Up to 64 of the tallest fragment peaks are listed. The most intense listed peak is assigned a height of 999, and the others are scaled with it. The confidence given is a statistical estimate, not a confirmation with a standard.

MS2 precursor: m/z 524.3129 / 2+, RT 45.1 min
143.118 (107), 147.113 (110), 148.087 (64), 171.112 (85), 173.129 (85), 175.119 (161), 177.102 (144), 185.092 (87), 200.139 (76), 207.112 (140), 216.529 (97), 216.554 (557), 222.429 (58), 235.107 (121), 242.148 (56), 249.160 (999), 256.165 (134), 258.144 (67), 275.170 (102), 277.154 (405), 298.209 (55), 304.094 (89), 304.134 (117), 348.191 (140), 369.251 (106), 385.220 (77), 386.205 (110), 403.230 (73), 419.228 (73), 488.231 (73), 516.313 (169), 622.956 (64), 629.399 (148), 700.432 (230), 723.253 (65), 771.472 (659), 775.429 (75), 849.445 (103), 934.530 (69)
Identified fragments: 147.11 is y1, 275.17 is y2, 403.23 is y3, 516.31 is y4, 629.40 is y5, 700.43 is y6, 771.47 is y7, 934.53 is y8, 277.15 is b2, 348.19 is b3, 419.23 is b4, 258.14 is y2-NH3, 385.22 is y3-H2O, 386.21 is y3-NH3, 249.16 is a2, 207.11 is int. YA-CO, 235.11 is int. YA, 242.15 is int. LQ, 256.17 is int. AAI, 369.25 is int. AAIL
Candidate sequences:
#1 LYAAILQQK | very strong
Mods: none; Molecular formula: C49H82N12O13; Precursor mass error: -1.1 ppm; Backbone bonds with an ion: 8 of 8; Species: Bos taurus; Order not fixed by the main ion series: none

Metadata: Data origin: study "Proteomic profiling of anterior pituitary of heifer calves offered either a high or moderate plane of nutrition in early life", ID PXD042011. The biological material was derived from Bos taurus. Sample details: material: anterior pituitary; treatment: high plane of nutrition; time: 21 weeks of age. Proteolytic enzyme: trypsin. Measured on Q Exactive HF (HCD).